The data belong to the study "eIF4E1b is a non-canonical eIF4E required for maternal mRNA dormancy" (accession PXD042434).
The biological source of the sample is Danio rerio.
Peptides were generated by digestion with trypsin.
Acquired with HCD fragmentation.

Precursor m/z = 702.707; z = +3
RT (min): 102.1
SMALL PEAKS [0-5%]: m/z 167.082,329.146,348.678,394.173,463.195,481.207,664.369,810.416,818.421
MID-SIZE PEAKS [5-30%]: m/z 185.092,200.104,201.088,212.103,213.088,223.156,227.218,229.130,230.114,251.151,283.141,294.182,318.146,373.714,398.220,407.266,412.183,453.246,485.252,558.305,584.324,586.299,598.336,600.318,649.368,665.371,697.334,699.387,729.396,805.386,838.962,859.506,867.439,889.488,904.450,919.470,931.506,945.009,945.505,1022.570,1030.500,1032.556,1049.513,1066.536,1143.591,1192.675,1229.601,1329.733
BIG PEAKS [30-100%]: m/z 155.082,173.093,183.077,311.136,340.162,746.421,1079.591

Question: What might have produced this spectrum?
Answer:
#1 EAQTSFLHLGYLPNQLFK	99%

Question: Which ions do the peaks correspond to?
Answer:
| m/z | ion |
|---|---|
| 294.18 | y2 |
| 407.27 | y3 |
| 649.37 | y5 |
| 746.42 | y6 |
| 373.71 | y6^2 |
| 859.51 | y7 |
| 1022.57 | y8 |
| 1079.59 | y9 |
| 1192.68 | y10 |
| 1329.73 | y11 |
| 665.37 | y11^2 |
| 838.96 | y14^2 |
| 889.49 | y15^2 |
| 201.09 | b2 |
| 329.15 | b3 |
| 729.40 | y6-17 |
| 945.01 | y16-17^2 |
| 183.08 | b2-18 |
| 311.14 | b3-18 |
| 412.18 | b4-18 |
| 1066.54 | b10-18 |
| 1229.60 | b11-18 |
| 173.09 | a2 |
| 200.10 | int(AQ) |
| 212.10 | int(PN) |
| 223.16 | int(LH-28) |
| 230.11 | int(QT) |
| 251.15 | int(LH) |
| 340.16 | int(PNQ) |
| 398.22 | int(FLH) |
| 453.25 | int(LPNQ) |
| 485.25 | int(SFLH) |
| 600.32 | int(PNQLF) |
| 945.51 | y16-17^2 isotope |

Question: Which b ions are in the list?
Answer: b2 and b3.

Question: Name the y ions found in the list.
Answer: y2, y3, y5, y6, y7, y8, y9, y10, y11, y14 and y15.

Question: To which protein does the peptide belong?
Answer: ATP-dependent RNA helicase (ddx1, F1R2L8), residues 721 to 738.